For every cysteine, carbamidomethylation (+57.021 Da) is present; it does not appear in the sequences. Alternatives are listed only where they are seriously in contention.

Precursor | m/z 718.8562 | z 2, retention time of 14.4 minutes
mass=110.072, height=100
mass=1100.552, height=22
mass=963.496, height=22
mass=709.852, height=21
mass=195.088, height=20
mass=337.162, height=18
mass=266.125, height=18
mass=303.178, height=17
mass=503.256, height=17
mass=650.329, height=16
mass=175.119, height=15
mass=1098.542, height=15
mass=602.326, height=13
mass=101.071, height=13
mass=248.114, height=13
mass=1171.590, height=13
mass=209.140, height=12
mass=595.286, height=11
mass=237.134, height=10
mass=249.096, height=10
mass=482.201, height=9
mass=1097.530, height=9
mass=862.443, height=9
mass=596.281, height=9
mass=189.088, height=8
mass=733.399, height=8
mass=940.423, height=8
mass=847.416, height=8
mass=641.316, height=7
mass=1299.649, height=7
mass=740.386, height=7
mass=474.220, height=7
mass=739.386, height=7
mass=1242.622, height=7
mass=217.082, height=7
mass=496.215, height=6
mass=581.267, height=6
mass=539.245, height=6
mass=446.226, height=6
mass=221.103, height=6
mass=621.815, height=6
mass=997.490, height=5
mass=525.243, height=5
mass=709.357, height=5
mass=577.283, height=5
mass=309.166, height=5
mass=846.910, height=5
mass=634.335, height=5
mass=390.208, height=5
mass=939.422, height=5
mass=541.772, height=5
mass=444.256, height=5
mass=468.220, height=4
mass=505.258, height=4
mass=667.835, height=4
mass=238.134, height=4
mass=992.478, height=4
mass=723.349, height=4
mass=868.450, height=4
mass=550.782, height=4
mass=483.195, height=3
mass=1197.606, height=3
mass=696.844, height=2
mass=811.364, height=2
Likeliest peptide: HGAAHTEVMITNR, 99%
Precursor mass error: -0.8 ppm | Intensity explained: 56% | Cleavages seen: 10 of 12 | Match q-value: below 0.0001 | Protein match: ATP-grasp domain-containing protein (FRAAL4655, Q0RGT9) | Location: 257-269 | Organism: Frankia alni | Neutral mass: 1435.698 Da | Order taken from the database: M9-I10, T11-N12
Labelled peaks:
mass=110.072, height=100 immonium H
mass=1100.552, height=22 y9
mass=963.496, height=22 y8
mass=709.852, height=21 p-H2O^2
mass=195.088, height=20 b2
mass=337.162, height=18 b4
mass=266.125, height=18 b3
mass=303.178, height=17 unknown
mass=503.256, height=17 unknown
mass=650.329, height=16 y12^2
mass=175.119, height=15 y1
mass=1098.542, height=15 unknown
mass=602.326, height=13 unknown
mass=101.071, height=13 unknown
mass=248.114, height=13 b3-H2O
mass=1171.590, height=13 y10
mass=209.140, height=12 unknown
mass=595.286, height=11 unknown
mass=237.134, height=10 unknown
mass=249.096, height=10 unknown
mass=482.201, height=9 unknown
mass=1097.530, height=9 unknown
mass=862.443, height=9 y7
mass=596.281, height=9 unknown
mass=189.088, height=8 unknown
mass=733.399, height=8 y6
mass=940.423, height=8 unknown
mass=847.416, height=8 unknown
mass=641.316, height=7 y12-H2O^2
mass=1299.649, height=7 y12
mass=740.386, height=7 unknown
mass=474.220, height=7 b5
mass=739.386, height=7 unknown
mass=1242.622, height=7 y11
mass=217.082, height=7 unknown
mass=496.215, height=6 unknown
mass=581.267, height=6 unknown
mass=539.245, height=6 unknown
mass=446.226, height=6 a5
mass=221.103, height=6 unknown
mass=621.815, height=6 y11^2
mass=997.490, height=5 unknown
mass=525.243, height=5 unknown
mass=709.357, height=5 unknown
mass=577.283, height=5 unknown
mass=309.166, height=5 a4
mass=846.910, height=5 unknown
mass=634.335, height=5 y5
mass=390.208, height=5 y3
mass=939.422, height=5 unknown
mass=541.772, height=5 y9-H2O^2
mass=444.256, height=5 unknown
mass=468.220, height=4 unknown
mass=505.258, height=4 unknown
mass=667.835, height=4 unknown
mass=238.134, height=4 a3
mass=992.478, height=4 unknown
mass=723.349, height=4 unknown
mass=868.450, height=4 unknown
mass=550.782, height=4 y9^2
mass=483.195, height=3 unknown
mass=1197.606, height=3 unknown
mass=696.844, height=2 unknown
mass=811.364, height=2 unknown

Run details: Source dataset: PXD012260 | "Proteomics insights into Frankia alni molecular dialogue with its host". Organism: Frankia alni ACN14a. Proteomic profiling of the nitrogen-fixing actinobacterium Frankia alni ACN14a to define proteins involved in its molecular dialogue with its actinorhizal plant host. Conditions of this sample: strain: ACN14a. The proteins were cleaved with trypsin. Acquisition instrument: Q Exactive.